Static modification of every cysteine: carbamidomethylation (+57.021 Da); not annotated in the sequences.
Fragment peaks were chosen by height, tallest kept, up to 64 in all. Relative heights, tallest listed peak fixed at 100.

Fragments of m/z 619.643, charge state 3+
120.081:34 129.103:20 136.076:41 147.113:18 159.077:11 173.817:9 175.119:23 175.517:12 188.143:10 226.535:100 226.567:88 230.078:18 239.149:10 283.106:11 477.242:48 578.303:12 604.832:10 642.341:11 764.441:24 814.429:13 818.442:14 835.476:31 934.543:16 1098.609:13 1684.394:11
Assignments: 175.119 -> y1 +R, 764.441 -> y6, 835.476 -> y7 +A, 934.543 -> y8 +V, 642.341 -> y11(2+) +GEY, 814.429 -> y15(2+), 230.078 -> b2 +DN, 818.442 -> y7-17, 604.832 -> y10-18(2+), 136.076 -> Imm-Y
Leading candidate: DNTGSVGEYVANYIAKR (0.90)
Mods: none
Molecular formula: C80H125N23O28
Intensity explained: 33%
Bonds covered: 6 of 16
Precursor neutral mass: 1855.907 Da

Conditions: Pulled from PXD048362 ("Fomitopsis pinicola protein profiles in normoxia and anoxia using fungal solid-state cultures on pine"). Organism of origin: Fomitopsis pinicola. Protease used: trypsin. The instrument was Orbitrap Exploris 480.